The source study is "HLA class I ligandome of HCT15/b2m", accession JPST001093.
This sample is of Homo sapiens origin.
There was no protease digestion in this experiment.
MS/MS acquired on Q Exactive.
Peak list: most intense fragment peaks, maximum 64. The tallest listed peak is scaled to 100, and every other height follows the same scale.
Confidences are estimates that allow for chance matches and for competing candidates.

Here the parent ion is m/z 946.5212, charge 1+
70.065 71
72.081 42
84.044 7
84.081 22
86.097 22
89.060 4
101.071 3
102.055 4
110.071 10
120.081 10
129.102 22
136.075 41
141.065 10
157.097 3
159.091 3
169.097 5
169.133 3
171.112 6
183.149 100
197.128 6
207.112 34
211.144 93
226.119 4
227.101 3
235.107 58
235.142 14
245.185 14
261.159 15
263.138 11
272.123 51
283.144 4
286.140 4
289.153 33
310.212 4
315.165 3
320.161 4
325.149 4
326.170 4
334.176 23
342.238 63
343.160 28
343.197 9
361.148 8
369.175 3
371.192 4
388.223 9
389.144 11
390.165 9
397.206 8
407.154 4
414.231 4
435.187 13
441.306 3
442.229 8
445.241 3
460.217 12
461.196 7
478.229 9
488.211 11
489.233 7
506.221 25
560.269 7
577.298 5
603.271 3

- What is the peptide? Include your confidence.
  AYVGDVPIL, probability 0.99

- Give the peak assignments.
  70.07 (P immonium), 342.24 (y_3), 235.11 (b_2), 272.12 (internal-VGD), 72.08 (V immonium), 136.08 (Y immonium), 207.11 (a_2), 506.22 (b_5), 334.18 (b_3), 86.10 (L/I immonium), 245.19 (y_2), 435.19 (internal-YVGD), 488.21 (b_5-H2O), 478.23 (a_5), 320.16 (internal-YVG), 371.19 (internal-VGDV), 310.21 (internal-VPI), 369.18 (internal-GDVP), 441.31 (y_4)

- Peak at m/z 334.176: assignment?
  m/z 334.176 is identified as b_3, representing the first 3 residues (AYV), charge 1+.

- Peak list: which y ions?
  y2, y3 and y4.